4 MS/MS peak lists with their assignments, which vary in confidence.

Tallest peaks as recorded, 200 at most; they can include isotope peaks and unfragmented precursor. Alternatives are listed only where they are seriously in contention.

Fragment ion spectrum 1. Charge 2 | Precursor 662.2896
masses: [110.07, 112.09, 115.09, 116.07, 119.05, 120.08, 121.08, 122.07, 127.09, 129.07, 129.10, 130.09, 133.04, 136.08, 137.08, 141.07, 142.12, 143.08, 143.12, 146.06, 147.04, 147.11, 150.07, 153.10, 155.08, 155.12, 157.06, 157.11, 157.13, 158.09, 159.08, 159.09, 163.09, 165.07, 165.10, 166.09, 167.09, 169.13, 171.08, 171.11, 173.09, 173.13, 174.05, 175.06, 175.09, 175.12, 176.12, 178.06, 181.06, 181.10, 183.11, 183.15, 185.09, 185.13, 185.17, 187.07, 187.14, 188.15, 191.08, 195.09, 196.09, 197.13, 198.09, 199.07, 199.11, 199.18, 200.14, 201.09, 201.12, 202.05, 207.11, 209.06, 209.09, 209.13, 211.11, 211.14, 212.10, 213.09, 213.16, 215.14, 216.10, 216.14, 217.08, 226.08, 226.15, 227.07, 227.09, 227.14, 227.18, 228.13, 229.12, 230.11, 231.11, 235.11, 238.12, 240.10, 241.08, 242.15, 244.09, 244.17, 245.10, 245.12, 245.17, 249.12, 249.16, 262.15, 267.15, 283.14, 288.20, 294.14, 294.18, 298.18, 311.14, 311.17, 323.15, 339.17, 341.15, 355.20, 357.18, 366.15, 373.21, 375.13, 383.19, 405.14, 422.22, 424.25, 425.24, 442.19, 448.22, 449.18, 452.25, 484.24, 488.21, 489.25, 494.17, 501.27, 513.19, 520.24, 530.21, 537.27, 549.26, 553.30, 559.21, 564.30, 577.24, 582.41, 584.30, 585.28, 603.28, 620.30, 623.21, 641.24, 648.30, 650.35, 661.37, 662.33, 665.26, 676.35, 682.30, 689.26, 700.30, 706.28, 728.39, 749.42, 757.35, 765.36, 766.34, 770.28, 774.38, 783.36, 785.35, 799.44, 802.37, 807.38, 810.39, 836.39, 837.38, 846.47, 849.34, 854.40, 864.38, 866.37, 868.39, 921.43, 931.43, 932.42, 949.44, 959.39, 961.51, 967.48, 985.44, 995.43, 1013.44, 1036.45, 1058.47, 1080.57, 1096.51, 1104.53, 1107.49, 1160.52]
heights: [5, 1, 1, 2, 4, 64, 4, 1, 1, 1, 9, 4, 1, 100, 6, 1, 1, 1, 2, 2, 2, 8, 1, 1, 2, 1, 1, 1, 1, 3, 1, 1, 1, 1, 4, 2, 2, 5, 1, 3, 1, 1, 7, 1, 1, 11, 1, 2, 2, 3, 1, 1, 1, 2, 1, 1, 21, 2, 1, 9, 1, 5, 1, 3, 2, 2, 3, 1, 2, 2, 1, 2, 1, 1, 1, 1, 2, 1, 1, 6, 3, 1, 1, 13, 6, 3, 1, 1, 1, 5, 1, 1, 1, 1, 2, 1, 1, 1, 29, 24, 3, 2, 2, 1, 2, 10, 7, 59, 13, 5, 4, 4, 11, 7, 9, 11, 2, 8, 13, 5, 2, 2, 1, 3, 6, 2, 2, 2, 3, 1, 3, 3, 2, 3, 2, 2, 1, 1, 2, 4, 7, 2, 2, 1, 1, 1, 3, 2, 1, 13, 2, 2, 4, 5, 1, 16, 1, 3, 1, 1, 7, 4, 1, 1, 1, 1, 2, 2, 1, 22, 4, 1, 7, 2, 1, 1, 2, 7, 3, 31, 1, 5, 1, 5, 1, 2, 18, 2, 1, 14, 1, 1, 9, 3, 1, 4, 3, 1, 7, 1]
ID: YFFW[+31.9898]M[+15.9949]QEPK (medium, 75%)
Identified fragments: 136.08 -> Imm-Y | 120.08 -> Imm-F | 283.14 -> a2+ | 244.17 -> y2+ | 949.44 -> y7-CH4SO+ | 311.14 -> b2+ | 1013.44 -> y7+ | 129.10 -> y1-H2O+ | 147.11 -> y1+ | 355.20 -> y3-H2O+ | 802.37 -> y6-CH4SO+ | 137.08 -> Imm-Y 13C | 226.15 -> y2-H2O+ | 866.37 -> y6+ | 130.09 -> y1-NH3+ | 648.30 -> y5+ | 121.08 -> Imm-F 13C | 484.24 -> y4-NH3+ | 1096.51 -> y8-CH4SO+ | 584.30 -> y5-CH4SO+ | 405.14 -> M[+15.9949]QE internal | 849.34 -> y6-NH3+ | 245.17 -> y2+ 13C | 501.27 -> y4+ | 494.17 -> W[+31.9898]M[+15.9949]Q internal | 623.21 -> W[+31.9898]M[+15.9949]QE internal | 641.24 -> FW[+31.9898]M[+15.9949]Q internal | 373.21 -> y3+ | 159.09 -> Imm-W | 1160.52 -> y8+ | 995.43 -> y7-H2O+ | 227.14 -> y2-NH3+

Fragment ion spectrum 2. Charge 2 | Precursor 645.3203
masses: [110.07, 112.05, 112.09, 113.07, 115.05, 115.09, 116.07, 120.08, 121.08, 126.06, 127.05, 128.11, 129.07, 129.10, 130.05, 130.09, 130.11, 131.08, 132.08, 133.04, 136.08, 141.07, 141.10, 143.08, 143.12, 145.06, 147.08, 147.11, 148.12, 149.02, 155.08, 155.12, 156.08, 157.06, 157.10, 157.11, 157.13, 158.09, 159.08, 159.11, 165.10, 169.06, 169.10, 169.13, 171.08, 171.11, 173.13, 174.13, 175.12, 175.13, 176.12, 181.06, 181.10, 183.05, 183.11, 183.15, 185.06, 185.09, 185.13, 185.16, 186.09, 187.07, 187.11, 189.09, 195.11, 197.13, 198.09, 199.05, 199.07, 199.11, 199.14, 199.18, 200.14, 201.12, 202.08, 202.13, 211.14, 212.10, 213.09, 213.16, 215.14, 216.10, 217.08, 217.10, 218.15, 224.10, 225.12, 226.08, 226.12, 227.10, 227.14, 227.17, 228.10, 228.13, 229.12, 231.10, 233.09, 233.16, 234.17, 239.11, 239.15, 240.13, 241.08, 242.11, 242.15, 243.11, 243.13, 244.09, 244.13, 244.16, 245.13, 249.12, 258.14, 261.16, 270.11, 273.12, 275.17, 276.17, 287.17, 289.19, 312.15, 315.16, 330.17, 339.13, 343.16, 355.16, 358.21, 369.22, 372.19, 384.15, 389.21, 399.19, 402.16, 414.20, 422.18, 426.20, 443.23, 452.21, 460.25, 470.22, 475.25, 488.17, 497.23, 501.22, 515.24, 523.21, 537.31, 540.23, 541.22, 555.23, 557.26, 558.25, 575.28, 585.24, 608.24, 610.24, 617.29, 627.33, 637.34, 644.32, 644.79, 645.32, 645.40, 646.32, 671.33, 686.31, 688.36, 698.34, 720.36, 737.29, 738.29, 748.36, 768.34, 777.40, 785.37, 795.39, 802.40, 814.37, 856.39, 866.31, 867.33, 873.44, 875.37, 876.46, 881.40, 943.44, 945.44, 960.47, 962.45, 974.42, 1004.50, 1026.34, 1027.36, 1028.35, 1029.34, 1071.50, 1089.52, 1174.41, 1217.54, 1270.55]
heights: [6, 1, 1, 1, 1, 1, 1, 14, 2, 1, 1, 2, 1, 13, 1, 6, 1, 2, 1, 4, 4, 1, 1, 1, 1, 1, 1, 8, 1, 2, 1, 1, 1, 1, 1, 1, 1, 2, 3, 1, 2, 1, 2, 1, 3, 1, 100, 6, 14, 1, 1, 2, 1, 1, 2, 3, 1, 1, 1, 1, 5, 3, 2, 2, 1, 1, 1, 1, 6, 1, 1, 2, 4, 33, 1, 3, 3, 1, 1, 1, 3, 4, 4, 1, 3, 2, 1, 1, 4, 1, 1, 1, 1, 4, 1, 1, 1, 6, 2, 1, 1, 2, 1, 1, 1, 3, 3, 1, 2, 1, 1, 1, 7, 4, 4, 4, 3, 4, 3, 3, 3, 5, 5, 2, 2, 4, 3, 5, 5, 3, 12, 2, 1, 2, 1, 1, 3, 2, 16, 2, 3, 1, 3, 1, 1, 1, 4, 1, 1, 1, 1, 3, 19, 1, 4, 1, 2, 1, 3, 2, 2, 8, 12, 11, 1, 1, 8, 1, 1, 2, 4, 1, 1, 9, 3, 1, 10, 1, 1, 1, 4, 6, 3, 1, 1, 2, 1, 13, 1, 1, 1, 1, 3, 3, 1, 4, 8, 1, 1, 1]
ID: SLESANIDANQK (high, 99%)
PTMs: none
Monoisotopic mass: 1288.6259 Da
Bonds covered: 10 of 11
Identified fragments: 173.13 -> a2+ | 201.12 -> b2+ | 575.28 -> y5+ | 460.25 -> y4+ | 129.10 -> y1-H2O+ | 960.47 -> y9+ | 389.21 -> y3+ | 802.40 -> y7+ | 1089.52 -> y10+ | 147.11 -> y1+ | 645.32 -> precursor++ | 688.36 -> y6+ | 258.14 -> y2-NH3+ | 199.07 -> ES-H2O internal | 174.13 -> a2+ 13C | 873.44 -> y8+ | 130.09 -> y1-NH3+ | 330.17 -> b3+ | 186.09 -> AN internal | 372.19 -> y3-NH3+ | 273.12 -> SAN internal | 1071.50 -> y10-H2O+ | 228.13 -> NI internal | 200.14 -> NI-CO internal | 217.08 -> ES internal | 243.11 -> NQ internal | 275.17 -> y2+ | 243.13 -> LE internal | 159.08 -> SA internal | 187.07 -> DA internal | 215.14 -> LE-CO internal | 558.25 -> y5-NH3+ | 785.37 -> y7-NH3+ | 202.13 -> b2+ 13C | 443.23 -> y4-NH3+ | 312.15 -> b3-H2O+ | 399.19 -> b4-H2O+ | 158.09 -> AN-CO internal | 183.11 -> b2-H2O+ | 343.16 -> NID internal | 131.08 -> SA-CO internal | 943.44 -> y9-NH3+ | 189.09 -> ES-CO internal | 414.20 -> ANID internal | 470.22 -> b5-H2O+ | 141.07 -> SA-H2O internal | 402.16 -> ESAN internal | 225.12 -> LE-H2O internal | 130.11 -> y1-H2O+ 13C | 698.34 -> b7-NH3+ | 148.12 -> y1+ 13C | 175.13 -> a2+ 13C2 | 229.12 -> ID internal

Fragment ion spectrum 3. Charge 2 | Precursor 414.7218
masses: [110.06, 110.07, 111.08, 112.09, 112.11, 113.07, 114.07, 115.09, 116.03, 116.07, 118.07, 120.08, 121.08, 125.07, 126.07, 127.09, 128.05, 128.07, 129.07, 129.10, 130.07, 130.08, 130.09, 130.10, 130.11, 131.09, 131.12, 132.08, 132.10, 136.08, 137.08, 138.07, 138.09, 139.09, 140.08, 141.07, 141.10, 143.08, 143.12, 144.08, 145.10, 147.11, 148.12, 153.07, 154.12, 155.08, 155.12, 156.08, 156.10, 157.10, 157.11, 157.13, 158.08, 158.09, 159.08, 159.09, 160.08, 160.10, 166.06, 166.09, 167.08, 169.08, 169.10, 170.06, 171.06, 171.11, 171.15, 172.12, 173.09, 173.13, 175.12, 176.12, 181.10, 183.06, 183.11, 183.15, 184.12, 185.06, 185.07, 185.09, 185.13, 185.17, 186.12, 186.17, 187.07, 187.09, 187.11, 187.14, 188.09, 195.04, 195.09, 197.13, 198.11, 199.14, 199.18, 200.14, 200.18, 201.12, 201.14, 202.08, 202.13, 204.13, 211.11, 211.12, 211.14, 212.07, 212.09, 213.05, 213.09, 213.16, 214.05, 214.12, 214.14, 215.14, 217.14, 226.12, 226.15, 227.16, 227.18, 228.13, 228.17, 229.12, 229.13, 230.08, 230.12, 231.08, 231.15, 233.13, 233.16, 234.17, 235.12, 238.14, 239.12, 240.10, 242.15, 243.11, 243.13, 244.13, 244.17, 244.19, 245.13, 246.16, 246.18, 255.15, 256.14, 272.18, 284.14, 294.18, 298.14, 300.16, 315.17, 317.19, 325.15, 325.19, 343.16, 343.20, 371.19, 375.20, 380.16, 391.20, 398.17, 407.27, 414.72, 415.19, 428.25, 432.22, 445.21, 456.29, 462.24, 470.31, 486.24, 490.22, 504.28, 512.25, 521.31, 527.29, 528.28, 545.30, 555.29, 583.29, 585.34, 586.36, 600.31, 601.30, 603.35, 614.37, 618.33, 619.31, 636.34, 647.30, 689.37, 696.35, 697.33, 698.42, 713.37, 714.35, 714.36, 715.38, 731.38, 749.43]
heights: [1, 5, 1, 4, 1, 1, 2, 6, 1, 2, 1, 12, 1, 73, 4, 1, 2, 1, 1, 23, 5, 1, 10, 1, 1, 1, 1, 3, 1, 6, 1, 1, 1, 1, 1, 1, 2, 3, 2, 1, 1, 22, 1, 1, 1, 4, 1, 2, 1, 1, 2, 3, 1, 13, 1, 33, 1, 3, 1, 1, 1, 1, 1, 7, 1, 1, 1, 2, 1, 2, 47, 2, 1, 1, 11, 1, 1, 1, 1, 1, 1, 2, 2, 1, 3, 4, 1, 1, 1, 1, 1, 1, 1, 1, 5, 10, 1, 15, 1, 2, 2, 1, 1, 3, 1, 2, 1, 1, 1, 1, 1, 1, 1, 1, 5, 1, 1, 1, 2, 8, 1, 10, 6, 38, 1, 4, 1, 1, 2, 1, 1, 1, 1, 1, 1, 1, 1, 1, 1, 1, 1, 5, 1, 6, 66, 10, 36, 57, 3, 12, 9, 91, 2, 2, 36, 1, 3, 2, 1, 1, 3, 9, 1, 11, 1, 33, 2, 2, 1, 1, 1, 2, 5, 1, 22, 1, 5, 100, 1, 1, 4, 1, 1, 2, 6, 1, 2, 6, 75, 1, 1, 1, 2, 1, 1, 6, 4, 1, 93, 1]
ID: PWLDAAR (high, 99%)
PTMs: none
Monoisotopic mass: 827.4290 Da
Bonds covered: 6 of 6
Identified fragments: 545.30 -> y5+ | 731.38 -> y6+ | 317.19 -> y3+ | 256.14 -> a2+ | 175.12 -> y1+ | 284.14 -> b2+ | 159.09 -> Imm-W | 432.22 -> y4+ | 201.12 -> LD-CO internal | 158.09 -> y1-NH3+ | 300.16 -> y3-NH3+ | 229.12 -> LD internal | 714.35 -> y6-NH3+ | 115.09 -> AA-CO internal | 229.13 -> y2-NH3+ | 528.28 -> y5-NH3+ | 246.16 -> y2+ | 112.09 -> Imm-R-NH3 | 187.07 -> DA internal | 160.10 -> Imm-W 13C | 371.19 -> LDAA internal | 143.08 -> AA internal | 176.12 -> y1+ 13C | 202.13 -> LD-CO internal 13C | 157.11 -> y1-H2O+ | 414.72 -> precursor++ | 159.08 -> DA-CO internal | 527.29 -> y5-H2O+ | 230.12 -> LD internal 13C | 486.24 -> WLDA internal | 512.25 -> b4+ | 583.29 -> b5+ | 713.37 -> y6-H2O+

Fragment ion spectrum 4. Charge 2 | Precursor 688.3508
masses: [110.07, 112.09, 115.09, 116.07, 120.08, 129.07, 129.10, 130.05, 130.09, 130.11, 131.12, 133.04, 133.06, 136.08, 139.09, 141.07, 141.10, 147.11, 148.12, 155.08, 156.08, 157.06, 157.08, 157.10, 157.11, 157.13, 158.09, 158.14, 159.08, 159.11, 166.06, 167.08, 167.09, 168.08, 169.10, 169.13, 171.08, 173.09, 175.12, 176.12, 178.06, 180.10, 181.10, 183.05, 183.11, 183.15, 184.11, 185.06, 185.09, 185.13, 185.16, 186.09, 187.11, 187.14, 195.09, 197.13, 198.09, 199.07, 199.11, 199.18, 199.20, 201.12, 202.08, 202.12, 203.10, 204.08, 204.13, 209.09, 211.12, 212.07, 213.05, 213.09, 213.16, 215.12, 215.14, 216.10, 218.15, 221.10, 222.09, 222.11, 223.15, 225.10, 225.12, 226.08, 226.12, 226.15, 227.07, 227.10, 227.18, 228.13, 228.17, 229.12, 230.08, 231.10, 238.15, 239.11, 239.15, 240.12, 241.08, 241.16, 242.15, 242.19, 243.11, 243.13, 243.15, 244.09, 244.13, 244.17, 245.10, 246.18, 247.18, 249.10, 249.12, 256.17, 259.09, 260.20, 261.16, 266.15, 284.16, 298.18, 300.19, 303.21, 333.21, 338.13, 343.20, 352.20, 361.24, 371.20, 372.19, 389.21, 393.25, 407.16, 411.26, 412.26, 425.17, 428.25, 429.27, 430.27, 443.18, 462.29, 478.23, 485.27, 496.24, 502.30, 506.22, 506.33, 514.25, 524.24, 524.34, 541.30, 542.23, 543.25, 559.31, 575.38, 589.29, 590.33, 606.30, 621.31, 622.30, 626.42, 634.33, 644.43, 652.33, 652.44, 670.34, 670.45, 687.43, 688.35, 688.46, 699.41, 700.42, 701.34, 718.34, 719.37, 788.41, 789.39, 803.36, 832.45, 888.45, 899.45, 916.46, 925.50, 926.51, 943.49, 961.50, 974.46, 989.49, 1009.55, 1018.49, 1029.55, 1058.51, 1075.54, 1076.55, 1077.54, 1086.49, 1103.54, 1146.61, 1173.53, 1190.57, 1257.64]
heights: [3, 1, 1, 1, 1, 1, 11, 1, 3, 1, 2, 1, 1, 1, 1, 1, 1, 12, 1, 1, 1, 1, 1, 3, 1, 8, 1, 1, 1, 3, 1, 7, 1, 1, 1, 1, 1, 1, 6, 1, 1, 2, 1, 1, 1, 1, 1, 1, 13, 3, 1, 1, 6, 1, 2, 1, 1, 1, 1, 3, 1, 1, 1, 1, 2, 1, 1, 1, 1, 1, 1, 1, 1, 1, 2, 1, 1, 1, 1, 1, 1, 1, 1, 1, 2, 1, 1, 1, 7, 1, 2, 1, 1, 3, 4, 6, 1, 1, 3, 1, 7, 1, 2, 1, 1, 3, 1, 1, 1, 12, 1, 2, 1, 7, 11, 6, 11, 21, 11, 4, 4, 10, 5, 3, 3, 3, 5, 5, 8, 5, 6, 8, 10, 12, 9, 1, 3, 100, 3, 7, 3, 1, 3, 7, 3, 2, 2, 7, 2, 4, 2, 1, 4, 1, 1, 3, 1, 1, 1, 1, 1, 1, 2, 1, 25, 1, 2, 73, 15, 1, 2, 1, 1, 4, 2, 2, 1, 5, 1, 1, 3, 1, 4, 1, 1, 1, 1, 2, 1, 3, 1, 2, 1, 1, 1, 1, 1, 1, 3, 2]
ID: ALDNELETADKR isolated at M+1 (fairly high, 85%)
PTMs: none
Monoisotopic mass: 1373.6787 Da
Bonds covered: 9 of 11
Identified fragments: 303.21 -> y2+ | 157.13 -> a2+ | 175.12 -> y1+ | 832.45 -> y7+ | 719.37 -> y6+ | 1190.57 -> y10+ | 185.13 -> b2+ | 590.33 -> y5+ | 652.33 -> y11++ | 1075.54 -> y9+ | 543.25 -> b5+ | 1173.53 -> y10-NH3+ | 961.50 -> y8+ | 158.09 -> y1-NH3+ | 158.14 -> a2+ 13C | 176.12 -> y1+ 13C | 112.09 -> Imm-R-NH3 | 1058.51 -> y9-NH3+ | 157.11 -> y1-H2O+ | 943.49 -> y8-H2O+

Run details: Species listed for the study: Spodoptera frugiperda and Trichoplusia ni. Digestion of the proteins employed trypsin. Fragment m/z values are singly charged equivalents where a charge could be assigned, and as recorded otherwise.